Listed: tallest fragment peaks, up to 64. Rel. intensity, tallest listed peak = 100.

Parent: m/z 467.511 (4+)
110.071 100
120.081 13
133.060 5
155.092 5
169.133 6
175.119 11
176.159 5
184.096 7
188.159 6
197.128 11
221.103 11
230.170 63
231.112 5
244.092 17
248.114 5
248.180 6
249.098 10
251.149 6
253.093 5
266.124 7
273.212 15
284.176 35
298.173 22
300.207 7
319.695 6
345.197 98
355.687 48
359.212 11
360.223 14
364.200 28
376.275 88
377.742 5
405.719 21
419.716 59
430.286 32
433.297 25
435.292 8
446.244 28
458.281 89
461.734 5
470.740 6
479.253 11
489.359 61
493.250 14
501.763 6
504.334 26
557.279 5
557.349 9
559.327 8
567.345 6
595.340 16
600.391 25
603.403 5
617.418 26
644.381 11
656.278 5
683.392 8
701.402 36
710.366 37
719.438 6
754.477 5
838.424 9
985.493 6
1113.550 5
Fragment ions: 376.275: y1 | 489.359: y2 | 617.418: y3 | 754.477: y4 | 377.742: y4^2 | 345.197: b1 | 458.281: b2 | 595.340: b3 | 298.173: b3^2 | 710.366: b4 | 355.687: b4^2 | 838.424: b5 | 419.716: b5^2 | 985.493: b6 | 493.250: b6^2 | 1113.550: b7 | 557.279: b7^2 | 600.391: y3-NH3 | 430.286: a2 | 567.345: a3 | 244.092: internal DQ | 251.149: internal LH | 253.093: internal HD | 266.124: internal QH | 110.071: immonium H | 120.081: immonium F | 230.170: cleaved tag
Best match: [+229.1629]-DLHDQFQHQLK[+229.1629]
Posterior probability: 99%
Alternatives: none close
Mods: a TMT 6/10/11-plex tag on the N-terminus and a TMT 6/10/11-plex tag on K11 | Theoretical neutral mass: 1866.0154 Da | Share of listed intensity explained: 67% | Cleavages seen: 10 of 10 | Neutral mass: 1866.015 Da | Stretches of unproven order: none

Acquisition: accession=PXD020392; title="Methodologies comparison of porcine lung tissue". The sample analysed here came from Sus scrofa domesticus. Sample details: material: lung tissue; tmt mix: control and hydrogen sulfide inhalation lung samples; fraction: fraction 4. Digestion protease: trypsin. The instrument in this experiment was Orbitrap Fusion Lumos; ions were fragmented by HCD.